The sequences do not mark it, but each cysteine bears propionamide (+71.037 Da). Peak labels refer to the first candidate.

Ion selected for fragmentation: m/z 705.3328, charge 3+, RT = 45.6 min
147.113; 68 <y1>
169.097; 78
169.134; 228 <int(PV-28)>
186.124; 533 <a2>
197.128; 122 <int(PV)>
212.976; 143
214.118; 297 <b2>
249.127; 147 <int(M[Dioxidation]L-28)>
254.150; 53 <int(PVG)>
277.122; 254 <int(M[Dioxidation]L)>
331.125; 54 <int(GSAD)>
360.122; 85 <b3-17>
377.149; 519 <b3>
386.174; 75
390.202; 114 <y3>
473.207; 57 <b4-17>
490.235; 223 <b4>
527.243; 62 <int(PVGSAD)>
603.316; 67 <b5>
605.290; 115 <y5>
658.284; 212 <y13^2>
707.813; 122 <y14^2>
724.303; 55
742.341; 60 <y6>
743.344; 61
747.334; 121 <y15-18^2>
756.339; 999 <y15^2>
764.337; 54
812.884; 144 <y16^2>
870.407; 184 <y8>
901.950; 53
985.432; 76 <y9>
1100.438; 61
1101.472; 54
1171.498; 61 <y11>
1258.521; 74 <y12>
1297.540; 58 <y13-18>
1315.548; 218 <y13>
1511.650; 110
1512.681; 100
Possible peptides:
#1 NVM[Dioxidation]LLPVGSADDGAHSQNEK (prob. 0.90)
PTMs: dioxidation on M3; Chemical formula: C86H140N26O34S; Error: +0.9 ppm; Matched intensity: 86%; Bonds covered: 14 of 19; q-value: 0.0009; Protein match: Cytosolic non-specific dipeptidase (CNDP2, Q3ZC84); Precursor neutral mass: 2112.977 Da; Order not fixed by the main ion series: N1-V2, A10-D11, G13-A14, S16-Q17, N18-E19

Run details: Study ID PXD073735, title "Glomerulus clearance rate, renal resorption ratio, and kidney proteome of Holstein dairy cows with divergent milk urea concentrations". In terms of species, the sample is from Bos taurus. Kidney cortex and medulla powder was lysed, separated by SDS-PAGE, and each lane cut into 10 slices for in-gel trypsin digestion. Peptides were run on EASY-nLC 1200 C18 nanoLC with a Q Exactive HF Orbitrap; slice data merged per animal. Conditions of this sample: strain: German Holstein; material: kidney cortex and medulla; medium: total mixed ration, 15% crude protein. Proteins were proteolysed with trypsin. Data were collected on Q Exactive HF.